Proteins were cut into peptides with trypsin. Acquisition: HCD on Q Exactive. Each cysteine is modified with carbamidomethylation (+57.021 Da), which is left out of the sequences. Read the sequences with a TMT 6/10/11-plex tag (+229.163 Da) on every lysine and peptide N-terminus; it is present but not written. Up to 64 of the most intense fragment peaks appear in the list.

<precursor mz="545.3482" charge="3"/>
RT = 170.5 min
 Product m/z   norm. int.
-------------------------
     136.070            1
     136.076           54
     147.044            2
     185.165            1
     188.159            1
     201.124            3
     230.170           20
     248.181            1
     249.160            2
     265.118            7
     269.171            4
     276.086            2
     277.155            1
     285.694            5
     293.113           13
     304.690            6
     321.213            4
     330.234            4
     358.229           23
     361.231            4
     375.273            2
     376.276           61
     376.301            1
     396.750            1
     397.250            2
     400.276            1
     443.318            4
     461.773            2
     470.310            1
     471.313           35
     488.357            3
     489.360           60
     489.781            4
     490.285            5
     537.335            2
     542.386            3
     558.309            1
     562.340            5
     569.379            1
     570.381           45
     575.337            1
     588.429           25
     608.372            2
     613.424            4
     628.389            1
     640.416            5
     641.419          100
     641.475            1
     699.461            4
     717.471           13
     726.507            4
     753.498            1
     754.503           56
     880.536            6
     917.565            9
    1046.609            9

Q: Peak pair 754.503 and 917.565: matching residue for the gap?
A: The difference is 163.062, which corresponds to tyrosine (Y), residue mass 163.063.

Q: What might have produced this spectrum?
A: QLVAIYEVLK
Confidence in the match: 0.99

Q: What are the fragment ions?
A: 136.076 immonium Y; 230.170 intact tag; 249.160 int IY-CO; 265.118 int YE-CO; 277.155 int IY; 293.113 int YE; 330.234 a(1); 358.229 b(1); 376.276 y(1); 443.318 a(2); 471.313 b(2); 489.360 y(2); 542.386 a(3); 570.381 b(3); 588.429 y(3); 613.424 a(4); 641.419 b(4); 699.461 y(4)-H2O; 717.471 y(4); 726.507 a(5); 754.503 b(5); 880.536 y(5); 917.565 b(6); 1046.609 b(7)

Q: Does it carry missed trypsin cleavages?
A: No, none.

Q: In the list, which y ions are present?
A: y1, y2, y3, y4 and y5.

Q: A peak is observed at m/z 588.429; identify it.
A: m/z 588.429 = y(3); the last 3 residues (VLK), charge 1+.